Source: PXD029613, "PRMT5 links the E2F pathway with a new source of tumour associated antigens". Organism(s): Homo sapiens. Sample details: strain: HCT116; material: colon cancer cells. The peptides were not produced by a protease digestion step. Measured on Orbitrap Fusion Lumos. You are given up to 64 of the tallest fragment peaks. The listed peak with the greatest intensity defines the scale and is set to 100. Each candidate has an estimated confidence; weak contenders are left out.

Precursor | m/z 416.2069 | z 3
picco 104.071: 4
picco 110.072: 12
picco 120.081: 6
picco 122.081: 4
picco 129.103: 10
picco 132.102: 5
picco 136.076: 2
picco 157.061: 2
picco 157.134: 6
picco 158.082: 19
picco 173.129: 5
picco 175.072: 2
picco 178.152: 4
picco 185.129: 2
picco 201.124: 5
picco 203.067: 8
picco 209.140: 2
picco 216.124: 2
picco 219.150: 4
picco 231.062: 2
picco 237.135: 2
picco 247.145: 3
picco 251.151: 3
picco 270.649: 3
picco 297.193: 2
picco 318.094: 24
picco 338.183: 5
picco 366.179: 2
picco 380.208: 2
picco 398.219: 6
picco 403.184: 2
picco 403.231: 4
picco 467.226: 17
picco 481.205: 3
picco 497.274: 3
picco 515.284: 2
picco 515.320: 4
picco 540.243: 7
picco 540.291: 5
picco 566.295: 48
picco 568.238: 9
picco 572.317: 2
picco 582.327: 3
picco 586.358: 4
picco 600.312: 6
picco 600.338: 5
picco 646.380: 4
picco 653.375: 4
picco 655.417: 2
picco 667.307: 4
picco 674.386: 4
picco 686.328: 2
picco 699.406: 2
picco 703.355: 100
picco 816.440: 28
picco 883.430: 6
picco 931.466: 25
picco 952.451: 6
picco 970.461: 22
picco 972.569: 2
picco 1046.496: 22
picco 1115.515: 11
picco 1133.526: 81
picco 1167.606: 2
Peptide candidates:
1. LSDDLHVERY (secure, 99%)
Modifications: none | Bond coverage: 8 of 9 | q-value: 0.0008 | Protein: Large ribosomal subunit protein mL55 (MRPL55, Q7Z7F7) | Location: 110-119 | Species: Homo sapiens | Neutral mass: 1245.599 Da
What each peak is: Imm-H 110.072; Imm-Y 136.076; a2 173.129; SD-CO internal 175.072; b2 201.124; SD internal 203.067; HV-CO internal 209.140; DD internal 231.062; HV internal 237.135; LH internal 251.151; SDD internal 318.094; y2 338.183; DLH internal 366.179; y3 467.226; DDLH internal 481.205; y4 566.295; y5-NH3 686.328; y5 703.355; y6 816.440; y7 931.466; y8 1046.496; y9-H2O 1115.515; y9 1133.526